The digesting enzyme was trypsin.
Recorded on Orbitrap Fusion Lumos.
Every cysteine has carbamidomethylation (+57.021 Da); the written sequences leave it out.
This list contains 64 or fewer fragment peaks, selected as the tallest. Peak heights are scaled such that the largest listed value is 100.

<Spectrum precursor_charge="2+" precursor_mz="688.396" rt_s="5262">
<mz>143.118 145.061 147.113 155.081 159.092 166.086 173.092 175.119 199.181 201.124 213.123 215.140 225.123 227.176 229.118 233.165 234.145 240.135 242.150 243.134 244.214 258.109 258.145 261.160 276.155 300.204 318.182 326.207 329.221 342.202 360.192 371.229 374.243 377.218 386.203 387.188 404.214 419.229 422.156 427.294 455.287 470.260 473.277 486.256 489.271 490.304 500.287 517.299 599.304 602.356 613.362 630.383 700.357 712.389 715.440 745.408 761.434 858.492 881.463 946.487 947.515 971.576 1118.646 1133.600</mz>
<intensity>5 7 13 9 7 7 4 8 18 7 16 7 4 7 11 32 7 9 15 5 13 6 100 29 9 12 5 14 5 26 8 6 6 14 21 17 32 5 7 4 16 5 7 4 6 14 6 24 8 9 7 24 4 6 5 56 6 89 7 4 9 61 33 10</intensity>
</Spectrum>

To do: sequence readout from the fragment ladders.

Precursor (2+) at m/z 688.396: neutral mass 1374.777 Da.

y ions read from the C-terminal end; the starting point is water plus a proton (19.018):
y1 147.113: +128.095 = K
y2 276.155: +129.042 = E
y3 404.214: +128.059 = Q
y4 517.299: +113.085 = L/I
y5 630.383: +113.084 = L/I
y6 745.408: +115.025 = D
y7 858.492: +113.084 = L/I
y8 971.576: +113.084 = L/I
y9 1118.646: +147.070 = F
What remains between the final y ion and the whole peptide (MH+)? 257.14 = a gap that could be E + K, or R + T

b-ion series, N-terminus onward, starting at 1.007 (a proton):
b2 145.061: +144.054 = a gap that could be G + S
b3 258.145: +113.084 = L/I

So far the sequence reads (144.054 Da)LFLLDLLQEK, with masses in place of the unread parts. Read L as L or I.

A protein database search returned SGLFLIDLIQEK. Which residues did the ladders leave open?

- SG: calculated 144.053, observed 144.054
Its calculated mass is 1374.776 Da, and the precursor gives 1374.777.

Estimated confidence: 0.99
Matched peaks:
y1 +K	147.113
y2 +E	276.155
y3 +Q	404.214
y4 +I	517.299
y5 +L	630.383
y6 +D	745.408
y7 +I	858.492
y8 +L	971.576
y9 +F	1118.646
b2 +SG	145.061
b3 +L	258.145
y3-18	386.203
y3-17	387.188
b3-18	240.135
b5-18	500.287
LI-28 internal	199.181
ID-28 internal	201.124
LI internal	227.176
ID internal	229.118
LF-28 internal	233.165
IQ internal	242.150
QE internal	258.109
LF internal	261.160
GLF internal	318.182
LID internal	342.202
LFL internal	374.243
LIDL internal	455.287
DLIQ internal	470.260
FLID internal	489.271